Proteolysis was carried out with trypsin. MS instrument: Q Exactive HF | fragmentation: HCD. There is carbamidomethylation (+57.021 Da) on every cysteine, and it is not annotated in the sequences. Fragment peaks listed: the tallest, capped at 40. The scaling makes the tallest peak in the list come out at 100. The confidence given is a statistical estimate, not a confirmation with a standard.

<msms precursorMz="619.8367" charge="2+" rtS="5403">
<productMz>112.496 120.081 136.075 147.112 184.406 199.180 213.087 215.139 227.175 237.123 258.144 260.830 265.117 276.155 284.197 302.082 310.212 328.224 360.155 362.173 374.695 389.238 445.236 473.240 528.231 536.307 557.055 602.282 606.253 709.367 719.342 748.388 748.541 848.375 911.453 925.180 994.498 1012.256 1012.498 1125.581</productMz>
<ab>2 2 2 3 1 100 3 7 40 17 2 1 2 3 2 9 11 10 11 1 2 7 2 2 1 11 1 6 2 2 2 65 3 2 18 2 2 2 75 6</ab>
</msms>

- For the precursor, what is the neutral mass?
  1237.659 Da, obtained as 2 × (m/z − 1.00728).

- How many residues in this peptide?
  A total of 10 residues.

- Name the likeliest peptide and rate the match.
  {"IITYPDFLEK": "99%"}

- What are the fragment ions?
  120.081 (immonium F) | 136.075 (immonium Y) | 147.112 (y1) | 199.180 (a2) | 213.087 (internal-PD) | 215.139 (internal-IT) | 227.175 (b2) | 237.123 (internal-TY-28) | 258.144 (y2-18) | 265.117 (internal-TY) | 276.155 (y2) | 310.212 (b3-18) | 328.224 (b3) | 360.155 (internal-PDF) | 362.173 (internal-TYP) | 374.695 (y6^2+) | 389.238 (y3) | 473.240 (internal-PDFL) | 536.307 (y4) | 602.282 (internal-PDFLE) | 748.388 (y6) | 911.453 (y7) | 1012.498 (y8) | 1125.581 (y9)

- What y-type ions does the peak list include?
  y1, y2, y3, y4, y6, y7, y8 and y9.

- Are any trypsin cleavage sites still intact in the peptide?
  It has none.

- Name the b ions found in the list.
  b2 and b3.